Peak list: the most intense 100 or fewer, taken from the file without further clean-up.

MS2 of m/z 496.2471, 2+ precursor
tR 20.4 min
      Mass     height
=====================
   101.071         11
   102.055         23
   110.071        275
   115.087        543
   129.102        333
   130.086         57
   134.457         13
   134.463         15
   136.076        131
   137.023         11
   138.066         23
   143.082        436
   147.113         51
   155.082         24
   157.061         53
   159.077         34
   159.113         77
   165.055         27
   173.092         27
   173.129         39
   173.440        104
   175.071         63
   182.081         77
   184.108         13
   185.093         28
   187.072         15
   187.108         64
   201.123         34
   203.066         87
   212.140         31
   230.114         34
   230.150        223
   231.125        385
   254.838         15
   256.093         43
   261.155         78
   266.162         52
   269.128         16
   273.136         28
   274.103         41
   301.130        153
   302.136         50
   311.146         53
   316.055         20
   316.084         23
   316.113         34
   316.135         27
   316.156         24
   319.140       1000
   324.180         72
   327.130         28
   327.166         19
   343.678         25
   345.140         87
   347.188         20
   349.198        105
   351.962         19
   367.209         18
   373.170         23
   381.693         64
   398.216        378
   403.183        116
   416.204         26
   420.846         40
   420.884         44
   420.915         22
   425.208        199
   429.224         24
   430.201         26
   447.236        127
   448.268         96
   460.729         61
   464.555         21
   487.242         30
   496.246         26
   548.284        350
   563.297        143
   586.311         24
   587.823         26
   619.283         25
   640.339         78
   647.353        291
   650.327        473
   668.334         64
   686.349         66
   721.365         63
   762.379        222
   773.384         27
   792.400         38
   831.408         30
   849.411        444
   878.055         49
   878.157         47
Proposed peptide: AASDVTKHY (prob. 99%)
Mass error: +2.6 ppm
Share of listed intensity explained: 62%
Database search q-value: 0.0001
Protein's organism: Homo sapiens
Residues whose order the peaks leave open: none
Assigned peaks: 110.07 = Imm-H; 115.09 = a2; 136.08 = Imm-Y; 143.08 = b2; 159.08 = int. AS; 173.13 = int. VT-CO; 175.07 = int. SD-CO; 182.08 = y1; 201.12 = int. VT; 203.07 = int. SD; 212.14 = int. TK-H2O; 230.11 = b3; 230.15 = int. TK; 256.09 = int. ASD-H2O; 266.16 = int. KH; 274.10 = int. ASD; 301.13 = y2-H2O; 302.14 = int. SDV; 319.14 = y2; 324.18 = y5(2+); 327.13 = b4-H2O; 345.14 = b4; 349.20 = int. TKH-H2O; 367.21 = int. TKH; 373.17 = int. ASDV; 381.69 = y6(2+); 403.18 = int. SDVT; 416.20 = y7-H2O(2+); 425.21 = y7(2+); 429.22 = y3-H2O; 447.24 = y3; 460.73 = y8(2+); 487.24 = parent-H2O(2+); 496.25 = parent(2+); 548.28 = y4; 647.35 = y5; 762.38 = y6; 792.40 = b8-H2O; 831.41 = y7-H2O; 849.41 = y7

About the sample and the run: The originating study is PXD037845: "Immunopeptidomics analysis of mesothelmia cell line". The sample originates from Homo sapiens. The peptides were measured without protease digestion. The measurements were made on Orbitrap Fusion.